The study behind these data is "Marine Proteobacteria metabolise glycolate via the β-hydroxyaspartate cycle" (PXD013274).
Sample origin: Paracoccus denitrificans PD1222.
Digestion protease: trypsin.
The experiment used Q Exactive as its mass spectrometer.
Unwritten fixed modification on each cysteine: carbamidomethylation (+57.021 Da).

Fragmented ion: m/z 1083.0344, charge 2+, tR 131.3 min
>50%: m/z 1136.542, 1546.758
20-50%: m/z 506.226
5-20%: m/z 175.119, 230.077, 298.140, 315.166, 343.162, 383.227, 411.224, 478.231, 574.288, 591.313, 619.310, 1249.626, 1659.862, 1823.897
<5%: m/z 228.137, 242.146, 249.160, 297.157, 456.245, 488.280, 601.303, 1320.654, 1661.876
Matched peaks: 1546.758 is y14; 1136.542 is y10; 506.226 is b5; 343.162 is b4; 591.313 is a6; 619.310 is b6; 298.140 is int(PEA); 411.224 is int(LPEA); 1249.626 is y11; 478.231 is a5; 175.119 is y1; 230.077 is b3; 315.166 is a4; 1320.654 is y12; 488.280 is y4; 601.303 is b6-H2O
What it could be:
  DGGLYLPEAIPMFSADEIAR	fairly high, 90%
Modifications: none
Theoretical neutral mass: 2164.0511 Da
Mass error: +1.5 ppm
Matched intensity: 87%
Backbone bonds with an ion: 9 of 19
Species: Paracoccus denitrificans
Order not fixed by the main ion series: D1-G3, P7-E8, P11-D16, E17-A19